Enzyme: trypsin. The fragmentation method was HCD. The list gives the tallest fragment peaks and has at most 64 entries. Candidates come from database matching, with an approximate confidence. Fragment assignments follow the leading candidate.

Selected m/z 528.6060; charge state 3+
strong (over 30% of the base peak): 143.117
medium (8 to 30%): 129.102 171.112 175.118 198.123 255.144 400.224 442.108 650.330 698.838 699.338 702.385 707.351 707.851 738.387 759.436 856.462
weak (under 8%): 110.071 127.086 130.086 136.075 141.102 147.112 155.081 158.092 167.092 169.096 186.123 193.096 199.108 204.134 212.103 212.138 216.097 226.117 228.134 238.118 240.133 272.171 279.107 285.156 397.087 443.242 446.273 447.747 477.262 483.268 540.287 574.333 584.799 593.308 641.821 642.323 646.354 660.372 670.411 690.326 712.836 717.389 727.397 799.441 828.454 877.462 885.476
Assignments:
143.117  a1
707.851  y12++ M+1
707.351  y12++
650.330  y11++
738.387  y7
175.118  y1
699.338  y12-NH3++ M+1
698.838  y12-NH3++
255.144  y2-NH3
171.112  b1
593.308  y10++
642.323  y11-NH3++ M+1
155.081  int(GP)
272.171  y2
447.747  y8++
127.086  int(GP-CO)
641.821  y11-NH3++
199.108  int(PT)
158.092  y1-NH3
540.287  y5
584.799  y10-NH3++
136.075  imm. Y
483.268  y4
285.156  b2
212.103  int(PN)
877.462  y8-NH3
Proposed peptides:
1. (cam)-LNNQYRPTGPNPR	good
Modifications: carbamidomethylation on the N-terminus
Calculated monoisotopic mass: 1582.7964 Da
Error: -0.2 ppm
Matched intensity: 59%
Neutral mass: 1582.796 Da
Order not shown by the fragments: Q4-Y5, P7-T8, P10-N11